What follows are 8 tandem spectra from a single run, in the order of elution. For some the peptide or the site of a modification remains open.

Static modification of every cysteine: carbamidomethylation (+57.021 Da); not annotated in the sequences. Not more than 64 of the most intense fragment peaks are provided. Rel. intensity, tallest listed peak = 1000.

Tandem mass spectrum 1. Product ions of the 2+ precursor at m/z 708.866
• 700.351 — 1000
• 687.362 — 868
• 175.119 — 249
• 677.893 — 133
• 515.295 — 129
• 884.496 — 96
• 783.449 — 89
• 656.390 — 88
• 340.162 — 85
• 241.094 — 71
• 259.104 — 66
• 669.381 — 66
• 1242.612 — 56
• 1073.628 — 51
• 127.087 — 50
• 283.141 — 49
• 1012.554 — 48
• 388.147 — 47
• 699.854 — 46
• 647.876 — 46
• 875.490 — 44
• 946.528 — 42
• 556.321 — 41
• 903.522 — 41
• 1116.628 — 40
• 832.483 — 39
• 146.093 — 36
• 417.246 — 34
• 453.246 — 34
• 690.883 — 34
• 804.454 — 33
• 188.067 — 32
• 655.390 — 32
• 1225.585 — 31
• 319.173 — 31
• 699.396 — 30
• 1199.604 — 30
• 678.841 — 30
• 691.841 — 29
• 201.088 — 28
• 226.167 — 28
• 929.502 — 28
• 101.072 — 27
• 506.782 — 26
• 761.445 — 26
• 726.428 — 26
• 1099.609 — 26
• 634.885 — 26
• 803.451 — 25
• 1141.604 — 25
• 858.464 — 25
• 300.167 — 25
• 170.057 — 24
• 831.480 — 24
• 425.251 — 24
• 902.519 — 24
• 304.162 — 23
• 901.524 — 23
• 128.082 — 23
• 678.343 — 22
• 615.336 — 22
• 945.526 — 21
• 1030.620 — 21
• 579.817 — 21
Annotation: 700.35 = p-NH3 2+ | 175.12 = y1 | 515.30 = y9 2+ | 884.50 = y8-NH3 | 783.45 = y7-NH3 | 241.09 = b3-H2O | 259.10 = b3 | 1242.61 = b12 | 1012.55 = y9-NH3 | 388.15 = b4 | 699.85 = p-H2O 2+ | 556.32 = y4-NH3 | 417.25 = y3 | 188.07 = b2 | 655.39 = y5-NH3 | 1225.59 = b12-NH3 | 201.09 = internal AE | 101.07 = immonium Q | 506.78 = y9-NH3 2+ | 726.43 = y6-NH3 | 1141.60 = y10-NH3 | 170.06 = b2-H2O | 902.52 = y8 isotope | 304.16 = y2 | 901.52 = y8 | 615.34 = y11 2+ | 579.82 = y10 2+
Putative peptide: (carb)-GSAEQTGAVRIER
Confidence in the match: 90%
Could also be: none close
Calculated mass: 1415.7117 Da | Measured neutral mass: 1415.717 Da

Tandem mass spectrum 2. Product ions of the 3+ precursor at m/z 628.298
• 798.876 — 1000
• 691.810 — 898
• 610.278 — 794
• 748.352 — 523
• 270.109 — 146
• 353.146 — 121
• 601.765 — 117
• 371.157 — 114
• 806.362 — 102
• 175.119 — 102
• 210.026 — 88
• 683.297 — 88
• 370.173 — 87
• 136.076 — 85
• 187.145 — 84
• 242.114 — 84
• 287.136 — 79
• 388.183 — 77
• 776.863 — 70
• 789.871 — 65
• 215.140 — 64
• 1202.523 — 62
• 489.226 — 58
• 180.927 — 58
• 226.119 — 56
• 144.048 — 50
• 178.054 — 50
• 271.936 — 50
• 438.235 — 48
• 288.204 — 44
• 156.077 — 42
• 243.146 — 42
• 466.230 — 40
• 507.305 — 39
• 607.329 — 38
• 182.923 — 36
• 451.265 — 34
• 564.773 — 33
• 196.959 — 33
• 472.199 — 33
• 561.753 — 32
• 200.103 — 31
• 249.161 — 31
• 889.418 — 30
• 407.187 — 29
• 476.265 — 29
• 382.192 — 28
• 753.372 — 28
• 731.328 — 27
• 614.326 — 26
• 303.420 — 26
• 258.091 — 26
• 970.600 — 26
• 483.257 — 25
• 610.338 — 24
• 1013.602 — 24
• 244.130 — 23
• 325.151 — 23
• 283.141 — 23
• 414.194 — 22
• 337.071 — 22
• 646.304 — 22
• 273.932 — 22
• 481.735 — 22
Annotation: 798.88 = y13 2+ | 691.81 = y11 2+ | 610.28 = y10 2+ | 748.35 = y12 2+ | 270.11 = b2-NH3 | 601.77 = y10-NH3 2+ | 371.16 = b3-NH3 | 806.36 = y7 | 175.12 = y1 | 683.30 = y11-NH3 2+ | 370.17 = b3-H2O | 136.08 = immonium Y | 187.15 = internal TI-CO | 287.14 = b2 | 388.18 = b3 | 789.87 = y13-H2O 2+ | 215.14 = internal TI | 1202.52 = y10-NH3 | 489.23 = y4 | 472.20 = y4-NH3 | 561.75 = y9 2+ | 731.33 = internal PCRGPY | 258.09 = internal PC | 483.26 = b4-H2O | 414.19 = internal PCR | 481.74 = y8 2+
Putative peptide: DK(carb)TIYPCRGPYPCGR
Confidence in the match: 80%
Could also be: (carb)-DKTIYPCRGPYPCGR, probability 10%
These differ only in where the modification sits.
Measured neutral mass: 1881.872 Da

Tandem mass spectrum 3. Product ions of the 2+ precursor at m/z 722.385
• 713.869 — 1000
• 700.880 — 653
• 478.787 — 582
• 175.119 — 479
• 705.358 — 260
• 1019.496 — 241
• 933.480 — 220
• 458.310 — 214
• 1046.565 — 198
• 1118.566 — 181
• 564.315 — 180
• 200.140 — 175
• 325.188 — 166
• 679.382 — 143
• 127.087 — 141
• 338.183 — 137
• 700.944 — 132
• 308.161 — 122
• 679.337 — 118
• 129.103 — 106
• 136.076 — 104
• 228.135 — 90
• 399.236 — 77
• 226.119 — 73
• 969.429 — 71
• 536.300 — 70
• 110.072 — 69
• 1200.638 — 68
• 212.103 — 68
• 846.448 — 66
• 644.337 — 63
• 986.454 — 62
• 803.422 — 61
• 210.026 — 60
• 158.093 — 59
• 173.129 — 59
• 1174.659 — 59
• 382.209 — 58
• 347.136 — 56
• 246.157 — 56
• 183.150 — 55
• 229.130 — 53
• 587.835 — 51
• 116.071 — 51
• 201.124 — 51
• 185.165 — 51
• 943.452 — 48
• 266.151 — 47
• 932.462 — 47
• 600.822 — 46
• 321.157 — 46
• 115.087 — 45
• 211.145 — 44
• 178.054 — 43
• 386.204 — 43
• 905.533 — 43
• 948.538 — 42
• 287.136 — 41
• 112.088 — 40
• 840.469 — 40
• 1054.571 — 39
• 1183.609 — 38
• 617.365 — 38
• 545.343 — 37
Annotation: 713.87 = p-NH3 2+ | 478.79 = y8 2+ | 175.12 = y1 | 458.31 = y4 | 226.12 = b2-H2O | 969.43 = b8-NH3 | 536.30 = y9 2+ | 1200.64 = y10 | 986.45 = b8 | 158.09 = y1-NH3 | 246.16 = y2 | 229.13 = y2-NH3 | 600.82 = y10 2+ | 112.09 = immonium R-NH3 | 840.47 = y7-NH3 | 1054.57 = y9-NH3 | 1183.61 = y10-NH3
Putative peptide: (carb)-TVEDVRQDLVAR
Confidence in the match: 85%
Could also be: another sequence or form, probability 15%
Calculated mass: 1442.7478 Da | Measured neutral mass: 1442.755 Da

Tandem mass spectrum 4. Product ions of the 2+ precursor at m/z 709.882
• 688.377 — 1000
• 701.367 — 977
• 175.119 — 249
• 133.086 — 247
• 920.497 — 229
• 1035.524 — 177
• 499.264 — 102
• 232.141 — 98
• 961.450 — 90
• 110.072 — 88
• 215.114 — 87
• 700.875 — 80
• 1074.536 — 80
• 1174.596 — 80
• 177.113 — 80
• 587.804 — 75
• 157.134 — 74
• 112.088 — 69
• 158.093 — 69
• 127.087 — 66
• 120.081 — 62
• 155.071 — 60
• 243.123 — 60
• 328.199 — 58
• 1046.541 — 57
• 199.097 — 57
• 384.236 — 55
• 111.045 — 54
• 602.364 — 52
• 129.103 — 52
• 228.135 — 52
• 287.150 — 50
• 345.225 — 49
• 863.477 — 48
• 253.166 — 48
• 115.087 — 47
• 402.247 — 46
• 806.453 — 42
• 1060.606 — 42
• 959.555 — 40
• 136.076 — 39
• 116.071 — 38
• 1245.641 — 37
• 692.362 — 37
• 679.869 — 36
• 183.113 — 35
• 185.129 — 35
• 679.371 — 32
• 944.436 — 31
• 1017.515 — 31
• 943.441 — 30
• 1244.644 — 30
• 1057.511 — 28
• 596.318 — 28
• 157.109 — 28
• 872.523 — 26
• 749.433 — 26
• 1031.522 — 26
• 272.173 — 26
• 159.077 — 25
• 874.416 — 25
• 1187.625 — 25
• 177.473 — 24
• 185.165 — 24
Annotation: 701.37 = p-NH3 2+ | 175.12 = y1 | 920.50 = y10 | 1035.52 = y11 | 499.26 = b4 | 232.14 = y2 | 961.45 = b10 | 215.11 = y2-NH3 | 700.88 = p-H2O 2+ | 1074.54 = b11 | 1174.60 = y12-NH3 | 587.80 = y12-NH3 2+ | 112.09 = immonium R-NH3 | 158.09 = y1-NH3 | 120.08 = immonium F | 328.20 = y3-NH3 | 1046.54 = a11 | 384.24 = b3 | 602.36 = y6 | 228.14 = b2 | 345.23 = y3 | 863.48 = y9 | 806.45 = y8 | 1245.64 = b13 isotope | 944.44 = b10-H2O isotope | 1017.52 = y11-H2O | 943.44 = b10-H2O | 1244.64 = b13 | 1057.51 = b11-NH3 | 596.32 = y12 2+ | 157.11 = y1-H2O | 749.43 = y7 | 874.42 = b9 | 1187.63 = b12
Putative peptide: (carb)-AIRDGGGFGSIIGR
Confidence in the match: 80%
Could also be: another sequence or form, probability 20%
Measured neutral mass: 1417.749 Da

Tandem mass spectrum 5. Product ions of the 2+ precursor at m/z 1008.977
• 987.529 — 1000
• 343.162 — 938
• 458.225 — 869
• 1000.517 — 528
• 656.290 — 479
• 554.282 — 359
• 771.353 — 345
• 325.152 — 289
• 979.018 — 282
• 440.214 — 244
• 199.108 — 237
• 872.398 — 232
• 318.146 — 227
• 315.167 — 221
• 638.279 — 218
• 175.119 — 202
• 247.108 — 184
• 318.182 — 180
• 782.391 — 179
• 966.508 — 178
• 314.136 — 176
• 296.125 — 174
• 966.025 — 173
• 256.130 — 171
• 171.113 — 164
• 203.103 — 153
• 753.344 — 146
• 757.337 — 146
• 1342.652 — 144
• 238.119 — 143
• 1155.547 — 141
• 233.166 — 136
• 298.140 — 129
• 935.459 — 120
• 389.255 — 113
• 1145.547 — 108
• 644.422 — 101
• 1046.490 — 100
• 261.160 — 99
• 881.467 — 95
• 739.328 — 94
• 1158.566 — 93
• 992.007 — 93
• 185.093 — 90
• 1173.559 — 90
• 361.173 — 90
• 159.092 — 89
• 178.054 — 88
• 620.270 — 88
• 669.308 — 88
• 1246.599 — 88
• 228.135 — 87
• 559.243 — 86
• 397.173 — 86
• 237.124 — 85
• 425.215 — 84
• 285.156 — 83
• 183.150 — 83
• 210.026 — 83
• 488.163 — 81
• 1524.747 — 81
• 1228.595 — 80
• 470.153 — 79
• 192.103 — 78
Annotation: 343.16 = y4-H2O | 458.23 = y5 | 656.29 = y7-H2O | 771.35 = y8 | 440.21 = y5-H2O | 872.40 = y9 | 318.18 = b3 | 314.14 = internal PSE | 296.13 = internal PSE-H2O | 256.13 = internal PTG | 203.10 = y2 | 753.34 = y8-H2O | 238.12 = internal PTG-H2O | 233.17 = a2 | 1145.55 = b12 | 1046.49 = b11 | 261.16 = b2 | 185.09 = y2-H2O | 361.17 = y4 | 1246.60 = b13 | 228.14 = internal GVA | 1228.60 = b13-H2O
Putative peptide: FIGVAAEGDDAVTPSEPTGSP
Confidence in the match: 90%
Could also be: none close
Calculated mass: 2015.9324 Da | Measured neutral mass: 2015.939 Da | Termini: one end was not made by the enzyme

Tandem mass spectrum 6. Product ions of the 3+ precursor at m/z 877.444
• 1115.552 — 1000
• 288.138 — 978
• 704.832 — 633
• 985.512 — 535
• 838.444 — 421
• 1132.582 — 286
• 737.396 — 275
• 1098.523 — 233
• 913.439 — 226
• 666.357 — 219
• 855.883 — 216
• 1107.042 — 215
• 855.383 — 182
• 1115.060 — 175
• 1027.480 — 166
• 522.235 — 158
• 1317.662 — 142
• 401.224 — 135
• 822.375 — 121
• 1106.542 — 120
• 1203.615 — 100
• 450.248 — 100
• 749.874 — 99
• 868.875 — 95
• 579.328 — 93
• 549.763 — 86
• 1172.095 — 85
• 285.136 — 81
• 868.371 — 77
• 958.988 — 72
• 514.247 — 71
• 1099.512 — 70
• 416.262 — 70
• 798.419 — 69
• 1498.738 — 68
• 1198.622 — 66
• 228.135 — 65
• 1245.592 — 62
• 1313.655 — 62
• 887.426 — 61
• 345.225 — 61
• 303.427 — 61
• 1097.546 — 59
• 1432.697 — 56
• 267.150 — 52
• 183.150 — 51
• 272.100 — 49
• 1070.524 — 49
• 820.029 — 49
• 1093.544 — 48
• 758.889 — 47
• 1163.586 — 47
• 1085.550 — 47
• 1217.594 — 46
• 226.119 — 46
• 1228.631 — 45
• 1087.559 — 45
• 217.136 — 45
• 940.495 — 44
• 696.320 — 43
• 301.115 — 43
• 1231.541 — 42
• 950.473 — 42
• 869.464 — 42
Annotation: 1115.55 = y10-NH3 | 985.51 = y9 | 838.44 = y8 | 1132.58 = y10 | 737.40 = y7 | 666.36 = y6 | 1107.04 = y20-NH3 2+ isotope | 1115.06 = y20 2+ | 1317.66 = y12 | 1106.54 = y20-NH3 2+ | 1203.62 = y11 | 749.87 = b13 2+ | 579.33 = y5 | 1099.51 = b19-NH3 2+ | 416.26 = y4 | 1498.74 = b13 | 228.14 = internal LN | 1313.66 = b11 | 345.23 = y3
Putative peptide: (fo)-M(ox)LLPTDRNTLNNAFFTASYAGLR
Confidence in the match: 85%
Could also be: another sequence or form, probability 15%
Calculated mass: 2629.2959 Da | Measured neutral mass: 2629.310 Da

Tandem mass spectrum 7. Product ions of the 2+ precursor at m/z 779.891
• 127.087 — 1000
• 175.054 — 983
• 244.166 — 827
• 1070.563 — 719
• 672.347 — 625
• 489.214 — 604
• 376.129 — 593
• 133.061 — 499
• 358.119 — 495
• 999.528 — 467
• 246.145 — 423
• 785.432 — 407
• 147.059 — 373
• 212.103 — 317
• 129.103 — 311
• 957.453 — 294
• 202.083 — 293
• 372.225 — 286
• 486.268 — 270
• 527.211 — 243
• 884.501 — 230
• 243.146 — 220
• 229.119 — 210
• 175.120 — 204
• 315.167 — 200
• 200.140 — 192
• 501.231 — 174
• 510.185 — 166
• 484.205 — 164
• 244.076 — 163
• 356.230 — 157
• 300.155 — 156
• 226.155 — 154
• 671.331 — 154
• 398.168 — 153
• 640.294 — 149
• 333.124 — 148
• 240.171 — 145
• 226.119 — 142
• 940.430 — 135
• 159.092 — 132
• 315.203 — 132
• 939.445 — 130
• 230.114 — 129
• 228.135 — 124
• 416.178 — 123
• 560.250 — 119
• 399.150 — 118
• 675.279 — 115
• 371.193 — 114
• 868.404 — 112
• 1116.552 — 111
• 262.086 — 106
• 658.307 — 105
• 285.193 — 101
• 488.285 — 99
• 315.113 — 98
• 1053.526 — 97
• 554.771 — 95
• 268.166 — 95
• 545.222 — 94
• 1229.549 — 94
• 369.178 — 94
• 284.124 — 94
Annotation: 175.05 = b1 | 244.17 = y2 | 1070.56 = y10 | 672.35 = y6 | 489.21 = b4 | 376.13 = b3 | 358.12 = b3-H2O | 999.53 = y9 | 785.43 = y7 | 147.06 = a1 | 129.10 = y1-H2O | 202.08 = internal SN | 372.23 = y4 | 486.27 = y5 | 884.50 = y8 | 315.17 = internal SNL | 200.14 = internal NL-CO | 244.08 = b2-H2O | 300.16 = internal LAD | 226.16 = y2-H2O | 226.12 = internal GAP | 159.09 = immonium W | 315.20 = y3 | 228.14 = internal NL | 560.25 = b5 | 675.28 = b6 | 262.09 = b2
Putative peptide: (carb)-MSNLADVIWNGAPK
Confidence in the match: 90%
Could also be: none close
Calculated mass: 1557.7610 Da | Measured neutral mass: 1557.767 Da

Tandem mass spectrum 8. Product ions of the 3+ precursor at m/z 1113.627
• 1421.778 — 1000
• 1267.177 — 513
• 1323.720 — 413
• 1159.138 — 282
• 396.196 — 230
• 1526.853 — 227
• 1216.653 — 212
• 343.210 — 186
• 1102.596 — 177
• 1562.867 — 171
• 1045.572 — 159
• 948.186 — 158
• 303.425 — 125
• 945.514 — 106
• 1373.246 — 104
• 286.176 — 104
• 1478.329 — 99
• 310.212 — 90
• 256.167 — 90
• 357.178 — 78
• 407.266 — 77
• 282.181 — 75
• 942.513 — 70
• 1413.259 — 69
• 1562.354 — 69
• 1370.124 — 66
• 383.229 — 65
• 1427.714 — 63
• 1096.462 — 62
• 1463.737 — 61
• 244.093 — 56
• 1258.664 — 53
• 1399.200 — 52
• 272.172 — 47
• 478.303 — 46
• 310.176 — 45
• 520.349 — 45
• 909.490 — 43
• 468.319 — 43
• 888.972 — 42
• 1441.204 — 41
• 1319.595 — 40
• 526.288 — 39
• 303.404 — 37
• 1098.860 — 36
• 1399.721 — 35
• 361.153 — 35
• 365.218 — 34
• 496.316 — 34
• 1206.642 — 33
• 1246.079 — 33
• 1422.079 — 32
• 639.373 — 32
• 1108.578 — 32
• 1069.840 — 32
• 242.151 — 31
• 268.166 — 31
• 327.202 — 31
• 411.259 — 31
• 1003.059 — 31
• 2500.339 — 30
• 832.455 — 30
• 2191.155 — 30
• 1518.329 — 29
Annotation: 1421.78 = y27 2+ | 1267.18 = y24 2+ | 1323.72 = y25 2+ | 1159.14 = y22 2+ | 1526.85 = y29 2+ | 1216.65 = y23 2+ | 343.21 = y3 | 1102.60 = y21 2+ | 1562.87 = y30 2+ isotope | 1045.57 = y20 2+ | 945.51 = y18 2+ | 1373.25 = y26 2+ | 286.18 = b3 | 1478.33 = y28 2+ | 310.21 = internal LPV | 357.18 = internal LGGE | 407.27 = internal PLPV | 282.18 = internal IAP | 1413.26 = y27-NH3 2+ | 1562.35 = y30 2+ | 383.23 = b4 | 244.09 = internal GGE | 1258.66 = y24-NH3 2+ | 272.17 = y2 | 478.30 = b5-H2O | 520.35 = internal PLPVI | 909.49 = y8 | 468.32 = a5 | 888.97 = y17 2+ | 526.29 = internal PVITD | 365.22 = b4-H2O | 496.32 = b5 | 639.37 = internal PVITDL | 242.15 = internal QL | 268.17 = b3-H2O | 327.20 = internal VVQ | 411.26 = internal PVIT | 1518.33 = y29-NH3 2+
Putative peptide: TIAPLPVITDLNSLLNAVVQLGGETPPRDAPR isolated at M+1
Confidence in the match: 99%
Could also be: none close
Calculated mass: 3336.8405 Da | Measured neutral mass: 3337.859 Da (M+1 peak)

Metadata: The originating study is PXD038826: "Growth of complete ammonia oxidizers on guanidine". In terms of species, the sample is from Candidatus Nitrospira inopinata. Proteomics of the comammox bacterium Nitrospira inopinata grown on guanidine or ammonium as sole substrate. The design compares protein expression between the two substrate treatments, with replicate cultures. Digestion: trypsin. Instrument = Q Exactive HF; fragmentation = HCD.